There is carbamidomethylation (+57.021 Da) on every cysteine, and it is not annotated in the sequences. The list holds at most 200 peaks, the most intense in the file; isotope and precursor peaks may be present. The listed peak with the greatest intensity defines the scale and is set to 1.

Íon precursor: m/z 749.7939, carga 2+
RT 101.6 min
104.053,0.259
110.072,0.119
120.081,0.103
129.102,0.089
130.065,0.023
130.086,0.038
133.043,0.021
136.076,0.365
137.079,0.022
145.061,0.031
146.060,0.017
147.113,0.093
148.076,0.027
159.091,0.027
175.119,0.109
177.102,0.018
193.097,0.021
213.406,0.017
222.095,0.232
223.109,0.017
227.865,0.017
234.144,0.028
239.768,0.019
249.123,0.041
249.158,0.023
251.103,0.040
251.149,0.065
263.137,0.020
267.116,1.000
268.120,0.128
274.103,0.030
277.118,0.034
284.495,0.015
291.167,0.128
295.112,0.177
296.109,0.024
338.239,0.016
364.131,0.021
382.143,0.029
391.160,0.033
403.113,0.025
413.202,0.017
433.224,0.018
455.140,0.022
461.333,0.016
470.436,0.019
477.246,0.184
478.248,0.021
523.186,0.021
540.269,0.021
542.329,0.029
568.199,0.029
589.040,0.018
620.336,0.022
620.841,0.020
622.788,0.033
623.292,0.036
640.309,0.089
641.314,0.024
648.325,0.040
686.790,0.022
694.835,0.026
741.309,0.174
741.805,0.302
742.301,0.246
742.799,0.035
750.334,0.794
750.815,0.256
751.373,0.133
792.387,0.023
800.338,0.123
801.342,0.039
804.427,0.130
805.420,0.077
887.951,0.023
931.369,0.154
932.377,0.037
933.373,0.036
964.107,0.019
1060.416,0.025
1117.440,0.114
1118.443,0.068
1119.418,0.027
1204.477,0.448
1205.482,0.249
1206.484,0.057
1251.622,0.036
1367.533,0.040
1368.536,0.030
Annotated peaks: [(147.113, "y1"), (234.144, "y2"), (291.167, "y3"), (477.246, "y4"), (640.309, "y5"), (800.338, "y6"), (931.369, "y7"), (1060.416, "y8"), (1117.440, "y9"), (1204.477, "y10"), (1367.533, "y11"), (295.112, "b2"), (382.143, "b3"), (568.199, "b5"), (129.102, "y1-H2O"), (130.086, "y1-NH3"), (364.131, "b3-H2O"), (267.116, "a2"), (145.061, "SG internal"), (223.109, "YS-CO internal"), (251.103, "YS internal"), (274.103, "SGE internal"), (455.140, "MCY internal"), (104.053, "immonium M"), (133.043, "immonium C(cam)"), (136.076, "immonium Y"), (159.091, "immonium W"), (137.079, "immonium Y+i"), (268.120, "a2+i"), (478.248, "y4+i"), (641.314, "y5+i"), (801.342, "y6+i"), (932.377, "y7+i"), (933.373, "y7+2i"), (1118.443, "y9+i"), (1205.482, "y10+i"), (1206.484, "y10+2i"), (1368.536, "y11+i")]
Proposed peptides:
1. MYSGEMCYWGSK (0.99)
Chemical formula: C65H91N15O20S3
Share of listed intensity explained: 54%
Taxon: Homo sapiens
Observed mass: 1497.573 Da

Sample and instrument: Taxon: Homo sapiens. Recorded for this sample: material: peripheral blood mononuclear cell nuclear extract; treatment: none (nuclear proteome); extract: nuclear extract, FASP digest; method: label-free, SAX fractionation; fraction: SAX pH 5. The technique used to fragment the peptides was HCD.